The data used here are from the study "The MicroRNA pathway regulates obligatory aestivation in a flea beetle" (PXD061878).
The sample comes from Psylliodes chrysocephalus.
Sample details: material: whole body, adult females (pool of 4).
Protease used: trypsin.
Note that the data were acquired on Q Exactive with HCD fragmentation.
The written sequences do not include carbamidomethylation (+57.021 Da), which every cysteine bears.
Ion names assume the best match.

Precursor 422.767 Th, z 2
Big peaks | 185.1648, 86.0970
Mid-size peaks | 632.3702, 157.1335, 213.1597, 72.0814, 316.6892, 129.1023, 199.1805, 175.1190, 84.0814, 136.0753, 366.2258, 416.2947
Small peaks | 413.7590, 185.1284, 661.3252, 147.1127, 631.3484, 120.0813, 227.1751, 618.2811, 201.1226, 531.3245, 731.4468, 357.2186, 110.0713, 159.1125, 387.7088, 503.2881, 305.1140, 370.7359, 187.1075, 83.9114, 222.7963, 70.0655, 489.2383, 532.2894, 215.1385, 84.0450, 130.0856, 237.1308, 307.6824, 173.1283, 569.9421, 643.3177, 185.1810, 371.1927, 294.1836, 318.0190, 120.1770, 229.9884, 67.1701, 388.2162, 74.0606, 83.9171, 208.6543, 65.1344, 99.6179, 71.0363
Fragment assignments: 175.12 = y_1 | 416.29 = y_3 | 531.32 = y_4 | 632.37 = y_5 | 316.69 = y_5²⁺ | 731.45 = y_6 | 366.23 = y_6²⁺ | 213.16 = b_2 | 307.68 = y_5-H2O²⁺ | 357.22 = y_6-H2O²⁺ | 185.16 = a_2 | 413.76 = precursor-H2O²⁺ | 173.13 = internal-VT-CO | 201.12 = internal-VT | 72.08 = immonium V | 74.06 = immonium T | 84.08 = immonium K-NH3 | 86.10 = immonium L/I
Suggested sequence: LVTDLKR
Confidence in the match: 0.90
Mods: none
Elemental formula: C37H69N11O11
Intensity explained: 69%
Cleavages seen: 5 of 6
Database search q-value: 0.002
From protein: GH18 domain-containing protein (PSYICH_LOCUS14919, A0A9P0D8C6)
Taxon: Psylliodes chrysocephalus
Observed mass: 843.519 Da
Stretches of unproven order: L5-K6